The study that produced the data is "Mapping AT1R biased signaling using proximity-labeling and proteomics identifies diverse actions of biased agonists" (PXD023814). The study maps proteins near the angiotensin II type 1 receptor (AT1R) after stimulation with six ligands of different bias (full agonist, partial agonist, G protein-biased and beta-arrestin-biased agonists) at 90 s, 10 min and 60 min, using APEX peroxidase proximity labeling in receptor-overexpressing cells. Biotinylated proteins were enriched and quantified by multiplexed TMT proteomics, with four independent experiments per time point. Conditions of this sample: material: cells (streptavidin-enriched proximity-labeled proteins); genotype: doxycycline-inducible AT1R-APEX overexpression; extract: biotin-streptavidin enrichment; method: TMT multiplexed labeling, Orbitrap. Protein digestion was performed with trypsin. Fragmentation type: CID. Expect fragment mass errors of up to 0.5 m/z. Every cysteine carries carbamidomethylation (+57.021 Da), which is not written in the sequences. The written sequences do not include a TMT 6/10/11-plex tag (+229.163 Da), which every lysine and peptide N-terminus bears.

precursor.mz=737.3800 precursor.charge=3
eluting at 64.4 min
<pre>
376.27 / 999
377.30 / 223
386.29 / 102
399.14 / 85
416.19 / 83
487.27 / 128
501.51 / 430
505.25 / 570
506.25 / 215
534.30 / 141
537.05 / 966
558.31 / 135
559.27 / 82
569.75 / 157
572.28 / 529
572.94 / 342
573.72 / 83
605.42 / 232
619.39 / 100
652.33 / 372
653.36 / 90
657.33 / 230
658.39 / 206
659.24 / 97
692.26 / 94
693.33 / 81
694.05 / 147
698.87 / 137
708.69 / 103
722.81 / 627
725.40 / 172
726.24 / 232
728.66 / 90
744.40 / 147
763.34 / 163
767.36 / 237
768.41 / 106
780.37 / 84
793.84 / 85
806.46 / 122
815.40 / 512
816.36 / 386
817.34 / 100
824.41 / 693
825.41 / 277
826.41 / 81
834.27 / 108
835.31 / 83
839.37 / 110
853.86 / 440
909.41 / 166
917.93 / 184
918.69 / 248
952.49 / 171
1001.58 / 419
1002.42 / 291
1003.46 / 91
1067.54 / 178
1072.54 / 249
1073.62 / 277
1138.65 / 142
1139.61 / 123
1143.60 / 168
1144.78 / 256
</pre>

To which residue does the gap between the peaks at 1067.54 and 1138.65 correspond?
Subtraction gives 71.11, which matches the residue mass of alanine (A) (71.04).

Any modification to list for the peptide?
None to report.

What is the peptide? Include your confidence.
VAAWSAWAADQGDFEK - 99%

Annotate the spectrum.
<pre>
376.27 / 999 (y1)
377.30 / 223 (y1 iso1)
386.29 / 102 (?)
399.14 / 85 (?)
416.19 / 83 (?)
487.27 / 128 (y2-H2O)
501.51 / 430 (?)
505.25 / 570 (y2)
506.25 / 215 (y2 iso1)
534.30 / 141 (y7^2+)
537.05 / 966 (b8^2+)
558.31 / 135 (?)
559.27 / 82 (?)
569.75 / 157 (y8^2+)
572.28 / 529 (b9^2+)
572.94 / 342 (?)
573.72 / 83 (?)
605.42 / 232 (y9^2+)
619.39 / 100 (?)
652.33 / 372 (y3)
653.36 / 90 (y3 iso1)
657.33 / 230 (b4)
658.39 / 206 (?)
659.24 / 97 (?)
692.26 / 94 (?)
693.33 / 81 (?)
694.05 / 147 (b11^2+)
698.87 / 137 (?)
708.69 / 103 (?)
722.81 / 627 (b12^2+)
725.40 / 172 (?)
726.24 / 232 (?)
728.66 / 90 (?)
744.40 / 147 (b5)
763.34 / 163 (?)
767.36 / 237 (y4)
768.41 / 106 (y4 iso1)
780.37 / 84 (b13^2+)
793.84 / 85 (?)
806.46 / 122 (?)
815.40 / 512 (b6)
816.36 / 386 (?)
817.34 / 100 (?)
824.41 / 693 (y5)
825.41 / 277 (y5 iso1)
826.41 / 81 (?)
834.27 / 108 (?)
835.31 / 83 (?)
839.37 / 110 (?)
853.86 / 440 (b14^2+)
909.41 / 166 (?)
917.93 / 184 (b15^2+)
918.69 / 248 (?)
952.49 / 171 (y6)
1001.58 / 419 (b7)
1002.42 / 291 (b7 iso1)
1003.46 / 91 (?)
1067.54 / 178 (y7)
1072.54 / 249 (b8)
1073.62 / 277 (?)
1138.65 / 142 (y8)
1139.61 / 123 (y8 iso1)
1143.60 / 168 (b9)
1144.78 / 256 (?)
</pre>